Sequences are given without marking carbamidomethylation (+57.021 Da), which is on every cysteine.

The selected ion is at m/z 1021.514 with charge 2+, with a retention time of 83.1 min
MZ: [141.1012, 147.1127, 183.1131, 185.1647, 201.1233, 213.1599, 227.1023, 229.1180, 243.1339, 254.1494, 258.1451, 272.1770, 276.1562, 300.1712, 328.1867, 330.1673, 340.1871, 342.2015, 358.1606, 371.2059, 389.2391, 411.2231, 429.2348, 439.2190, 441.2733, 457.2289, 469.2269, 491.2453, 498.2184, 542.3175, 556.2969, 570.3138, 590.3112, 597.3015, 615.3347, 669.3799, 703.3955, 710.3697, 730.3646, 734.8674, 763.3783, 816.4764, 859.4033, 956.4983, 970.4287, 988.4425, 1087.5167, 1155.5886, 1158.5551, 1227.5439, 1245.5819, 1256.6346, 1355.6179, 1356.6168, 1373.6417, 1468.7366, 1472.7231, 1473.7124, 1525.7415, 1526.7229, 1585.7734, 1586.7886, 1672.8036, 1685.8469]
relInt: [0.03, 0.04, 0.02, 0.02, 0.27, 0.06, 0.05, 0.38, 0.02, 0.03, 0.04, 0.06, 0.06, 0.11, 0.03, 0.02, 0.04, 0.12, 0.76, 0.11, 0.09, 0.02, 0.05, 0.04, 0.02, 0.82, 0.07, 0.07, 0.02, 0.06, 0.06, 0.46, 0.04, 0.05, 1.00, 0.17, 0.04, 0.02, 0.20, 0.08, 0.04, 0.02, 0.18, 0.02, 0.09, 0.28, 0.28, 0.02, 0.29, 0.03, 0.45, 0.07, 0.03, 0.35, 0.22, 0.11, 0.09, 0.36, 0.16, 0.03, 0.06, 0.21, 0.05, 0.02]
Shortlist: {"DIEVLVQSAVEEDPELEK": "almost certain"}
PTMs: none
Monoisotopic mass: 2041.0103 Da
Intensity explained: 78%
Bonds covered: 15 of 17
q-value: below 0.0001
Protein's organism: Sordaria macrospora
Residues the ladder does not order: D1-I2, P14-E15
Fragment ions: y1 (147.11); y2 (276.16); y3 (389.24); y5 (615.33); y6 (730.36); y7 (859.40); y8 (988.44); y9 (1087.52); y10 (1158.56); y11 (1245.58); y12 (1373.64); y13 (1472.72); b2 (229.12); b3 (358.16); b4 (457.23); b5 (570.31); b6 (669.38); y2-H2O (258.15); y8-H2O (970.43); y12-NH3 (1356.62); b4-H2O (439.22); a2 (201.12); a3 (330.17); a4 (429.23); a5 (542.32); VL-CO internal (185.16); VL internal (213.16); PE internal (227.10); IE internal (243.13); PEL internal (340.19); IEV internal (342.20); EVLV internal (441.27); PELE internal (469.23)

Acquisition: Sample: Sordaria macrospora. Sample details: strain: R19027 (wild type); genotype: wild type; genome: PRJNA391581; material: mycelium; time: 7 days; medium: BMM liquid medium; method: trypsin digestion, pH 8. The peptides result from digestion with trypsin.